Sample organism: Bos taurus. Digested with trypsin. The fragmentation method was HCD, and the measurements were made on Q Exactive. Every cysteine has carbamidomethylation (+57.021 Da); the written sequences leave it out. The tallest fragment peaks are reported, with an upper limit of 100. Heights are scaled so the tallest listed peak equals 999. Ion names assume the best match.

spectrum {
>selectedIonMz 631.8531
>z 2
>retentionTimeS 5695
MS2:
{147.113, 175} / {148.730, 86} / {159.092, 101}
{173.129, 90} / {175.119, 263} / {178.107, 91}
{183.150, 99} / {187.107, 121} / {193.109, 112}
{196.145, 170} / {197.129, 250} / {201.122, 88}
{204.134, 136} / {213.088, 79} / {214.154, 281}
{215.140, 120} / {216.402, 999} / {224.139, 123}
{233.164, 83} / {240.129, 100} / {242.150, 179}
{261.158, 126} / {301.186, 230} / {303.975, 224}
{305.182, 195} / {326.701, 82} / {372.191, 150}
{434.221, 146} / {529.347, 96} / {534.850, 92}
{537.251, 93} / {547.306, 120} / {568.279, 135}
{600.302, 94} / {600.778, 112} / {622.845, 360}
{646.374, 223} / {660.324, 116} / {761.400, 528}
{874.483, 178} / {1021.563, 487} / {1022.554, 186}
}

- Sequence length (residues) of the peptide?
  Number of residues: 11.

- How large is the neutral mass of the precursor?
  Multiplying (m/z − 1.00728) by 2 gives a neutral mass of 1261.692 Da.

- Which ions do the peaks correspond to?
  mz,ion
147.113,y1 +K
305.182,y3 +GT
434.221,y4 +E
547.306,y5 +L
646.374,y6 +V
761.400,y7 +D
874.483,y8 +L
1021.563,y9 +F
242.150,b2 +QL
224.139,b2-H2O
372.191,b3-NH3
600.302,b5-NH3
214.154,a2
622.845,precursor-H2O 2+
233.164,int. LF-CO
261.158,int. LF

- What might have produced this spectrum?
  1. QLFLDVLEGTK | almost certain

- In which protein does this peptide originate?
  Nucleoporin NUP188 (NUP188, A0AAA9RVU1), residues 1131 to 1141.

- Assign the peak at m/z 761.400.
  What appears at m/z 761.400 is y7, namely the last 7 residues (DVLEGTK), charge 1+.